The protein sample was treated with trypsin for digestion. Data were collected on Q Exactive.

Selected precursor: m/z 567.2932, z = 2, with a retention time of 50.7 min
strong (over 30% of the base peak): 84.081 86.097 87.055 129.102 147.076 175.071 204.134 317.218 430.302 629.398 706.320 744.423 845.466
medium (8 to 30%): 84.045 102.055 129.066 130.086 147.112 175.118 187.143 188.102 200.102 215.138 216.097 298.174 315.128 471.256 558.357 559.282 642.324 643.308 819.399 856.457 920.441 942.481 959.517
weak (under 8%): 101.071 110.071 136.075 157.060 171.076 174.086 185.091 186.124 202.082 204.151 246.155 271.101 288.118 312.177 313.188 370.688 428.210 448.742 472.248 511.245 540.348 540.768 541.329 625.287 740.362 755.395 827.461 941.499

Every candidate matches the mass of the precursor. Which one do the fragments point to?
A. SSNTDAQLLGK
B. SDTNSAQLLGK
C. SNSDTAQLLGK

Answer A: SSNTDAQLLGK. A count of matched b and y ions gives 10 for A, 6 for B and 8 for C.

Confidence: 99%
Ions assigned: y1 at 147.112, y2 at 204.134, y3 at 317.218, y4 at 430.302, y5 at 558.357, y6 at 629.398, y7 at 744.423, y8 at 845.466, y9 at 959.517, b2 at 175.071, y1-18 at 129.102, y1-17 at 130.086, y2-18 at 186.124, y5-17 at 541.329, y8-18 at 827.461, y9-18 at 941.499, y9-17 at 942.481, y9-18^2 at 471.256, b2-18 at 157.060, b3-18 at 271.101, a2 at 147.076, int(SN-28) at 174.086, int(NT-28) at 188.102, int(AQ) at 200.102, int(SN) at 202.082, int(NT) at 216.097, int(TDA) at 288.118, int(AQL) at 313.188, int(DAQ) at 315.128, int(DAQL) at 428.210, imm. Q-17 at 84.045, imm. K-17 at 84.081, imm. L/I at 86.097, imm. N at 87.055, imm. Q at 101.071